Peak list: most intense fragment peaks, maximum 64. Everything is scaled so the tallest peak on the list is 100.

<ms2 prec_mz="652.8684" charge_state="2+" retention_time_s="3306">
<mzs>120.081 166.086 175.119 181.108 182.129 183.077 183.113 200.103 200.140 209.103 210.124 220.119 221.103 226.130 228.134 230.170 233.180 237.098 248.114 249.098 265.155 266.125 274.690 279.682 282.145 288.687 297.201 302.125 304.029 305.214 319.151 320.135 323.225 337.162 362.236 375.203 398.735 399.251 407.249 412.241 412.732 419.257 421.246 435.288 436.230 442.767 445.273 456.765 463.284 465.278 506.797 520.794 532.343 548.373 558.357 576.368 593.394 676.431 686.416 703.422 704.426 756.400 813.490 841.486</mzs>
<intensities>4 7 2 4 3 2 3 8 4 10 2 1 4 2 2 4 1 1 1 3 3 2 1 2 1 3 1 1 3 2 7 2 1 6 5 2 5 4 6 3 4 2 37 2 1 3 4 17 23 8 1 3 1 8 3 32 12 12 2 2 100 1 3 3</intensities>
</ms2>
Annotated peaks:
m/z 166.086: y1 +F
m/z 265.155: y2 +V
m/z 362.236: b1 +(+304.21)-G
m/z 463.284: b2 +T
m/z 576.368: b3 +L
m/z 704.426: b4 +Q
m/z 841.486: b5 +H
m/z 421.246: b5++
m/z 456.765: b6++ +A
m/z 520.794: b7++ +Q
m/z 375.203: y3-H2O
m/z 445.273: b2-H2O
m/z 558.357: b3-H2O
m/z 686.416: b4-H2O
m/z 412.241: b5-H2O++
m/z 412.732: b5-NH3++
m/z 435.288: a2
m/z 548.373: a3
m/z 676.431: a4
m/z 813.490: a5
m/z 181.108: HA-CO internal
m/z 200.103: AQ internal
m/z 200.140: QV-CO internal
m/z 209.103: HA internal
m/z 228.134: QV internal
m/z 266.125: QH internal
m/z 337.162: QHA internal
m/z 436.230: HAQV internal
m/z 120.081: Imm-F
m/z 305.214: tag ion
Assignment: (+304.21)-GTLQHAQVF (0.99)
Modifications: a TMTpro tag on the N-terminus | Molecular formula: C53[13C]7H94N14[15N]2O16 | Monoisotopic mass: 1303.7209 Da | Precursor error: +1.0 ppm | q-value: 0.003 | Protein: Cystathionine gamma-lyase (Cth, P18757) | Protein positions: 319-327 | Precursor neutral mass: 1303.722 Da | Peptide ends: one end was not made by the enzyme | Residues whose order the peaks leave open: none

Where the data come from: The biological material was derived from Rattus norvegicus. Sample details: strain: Wistar (RjHan:WI), male; material: liver; fraction: 1. The digest was prepared with trypsin. Instrument: Q Exactive HF; fragmentation: HCD.